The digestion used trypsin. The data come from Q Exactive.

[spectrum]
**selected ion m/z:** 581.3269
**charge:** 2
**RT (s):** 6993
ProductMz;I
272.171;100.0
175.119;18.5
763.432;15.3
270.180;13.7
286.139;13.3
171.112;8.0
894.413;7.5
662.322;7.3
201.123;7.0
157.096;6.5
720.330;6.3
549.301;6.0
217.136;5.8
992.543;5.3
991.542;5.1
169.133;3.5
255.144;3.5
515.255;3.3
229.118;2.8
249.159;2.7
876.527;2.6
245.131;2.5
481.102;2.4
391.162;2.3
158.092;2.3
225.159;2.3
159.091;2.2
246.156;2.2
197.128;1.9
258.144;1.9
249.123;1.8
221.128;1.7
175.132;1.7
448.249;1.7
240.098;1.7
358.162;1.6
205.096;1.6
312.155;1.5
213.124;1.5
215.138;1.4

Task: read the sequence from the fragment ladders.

The precursor, m/z 581.3269 with charge state 2+, has neutral mass 1160.639 Da.

The y series goes from the C-terminus, and its starting value is water plus a proton (19.018):
y1 175.119: +156.101 = R
y2 246.156: +71.037 = A
y4 448.249: +202.093 = possibly A + M, or T + T
y5 549.301: +101.052 = T
y7 763.432: +214.131 = possibly L/I + T
y8 876.527: +113.095 = L/I
y9 991.542: +115.015 = D
Last y ion to MH+: 170.10 = possibly A + V, or G + L/I

b fragments, read from the N-terminus, starting with one proton (1.007):
b2 171.112: +170.105 = possibly A + V, or G + L/I
b3 286.139: +115.027 = D

Sequence with mass gaps: [170.105]DL[214.131]T[202.093]AR. Read L as L or I.

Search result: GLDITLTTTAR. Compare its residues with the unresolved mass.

The gap of 170.105 is GL, calculated 170.106.
The gap of 214.131 is TL, calculated 214.132.
The gap of 202.093 is TT, calculated 202.095.
Total: 1160.640 Da calculated, 1160.639 Da from the precursor.

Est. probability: 99%
Labelled peaks: [(158.092, "y1-NH3"), (171.112, "b2"), (175.119, "y1"), (246.156, "y2"), (258.144, "a3"), (286.139, "b3"), (448.249, "y4"), (549.301, "y5"), (763.432, "y7"), (876.527, "y8"), (991.542, "y9"), (992.543, "y9 isotope")]
Apparently also in the isolation window: GVLMTFGADPR [z=2] - b2 157.096, b3 270.180, y2 272.171, y5 515.255, y6 662.322, y8 894.413